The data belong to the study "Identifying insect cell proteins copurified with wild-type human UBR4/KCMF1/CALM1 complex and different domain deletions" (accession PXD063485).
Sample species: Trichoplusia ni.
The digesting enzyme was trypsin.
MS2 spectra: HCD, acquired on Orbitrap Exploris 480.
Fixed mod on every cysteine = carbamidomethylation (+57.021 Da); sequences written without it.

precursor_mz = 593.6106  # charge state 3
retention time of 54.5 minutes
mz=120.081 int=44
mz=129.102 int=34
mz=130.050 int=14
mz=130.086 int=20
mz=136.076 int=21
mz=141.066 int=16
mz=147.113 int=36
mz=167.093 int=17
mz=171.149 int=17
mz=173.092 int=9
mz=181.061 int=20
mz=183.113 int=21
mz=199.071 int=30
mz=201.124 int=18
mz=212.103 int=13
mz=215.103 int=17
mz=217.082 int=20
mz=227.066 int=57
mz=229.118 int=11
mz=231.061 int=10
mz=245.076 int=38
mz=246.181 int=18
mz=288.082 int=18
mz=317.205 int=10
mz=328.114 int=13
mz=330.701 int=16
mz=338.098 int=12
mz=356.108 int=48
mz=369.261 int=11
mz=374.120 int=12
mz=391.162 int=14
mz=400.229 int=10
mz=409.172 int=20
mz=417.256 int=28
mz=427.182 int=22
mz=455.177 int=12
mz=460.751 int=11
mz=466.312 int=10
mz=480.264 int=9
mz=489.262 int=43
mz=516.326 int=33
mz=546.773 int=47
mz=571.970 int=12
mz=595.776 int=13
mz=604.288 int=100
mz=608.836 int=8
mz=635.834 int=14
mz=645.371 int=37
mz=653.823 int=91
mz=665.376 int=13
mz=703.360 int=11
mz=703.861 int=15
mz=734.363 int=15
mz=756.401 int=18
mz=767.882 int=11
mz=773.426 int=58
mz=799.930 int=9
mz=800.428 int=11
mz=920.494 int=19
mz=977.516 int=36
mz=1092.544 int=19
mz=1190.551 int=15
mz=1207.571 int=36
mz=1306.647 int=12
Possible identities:
1. EDEVVDDGFQEVRNK (0.99)
Mods: none | Molecular formula: C74H115N21O30 | Theoretical neutral mass: 1777.8119 Da | Precursor error: -1.1 ppm | Cleavages seen: 12 of 14 | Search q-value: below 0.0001 | Protein match: Protein PRRC2C-like (LOC113493000, A0A7E5VE28) | Protein positions: 1289-1303 | Neutral mass: 1777.810 Da | Order not fixed by the main ion series: E1-D2, R13-N14
Labelled peaks: y1 147.113, y3 417.256, y4 516.326, y5 645.371, y6 773.426, y7 920.494, y7++ 460.751, y8 977.516, y8++ 489.262, y9 1092.544, y9++ 546.773, y10 1207.571, y10++ 604.288, y11 1306.647, y11++ 653.823, y12++ 703.360, y13++ 767.882, b2 245.076, b3 374.120, y1-H2O 129.102, y1-NH3 130.086, y3-NH3 400.229, y6-NH3 756.401, y10-NH3 1190.551, y10-NH3++ 595.776, b2-H2O 227.066, b3-H2O 356.108, b4-H2O 455.177, a2 217.082, internal EV-CO 201.124, internal VD 215.103, internal EV 229.118, internal DD 231.061, internal DDG 288.082, imm F 120.081, y12++ isotope 703.861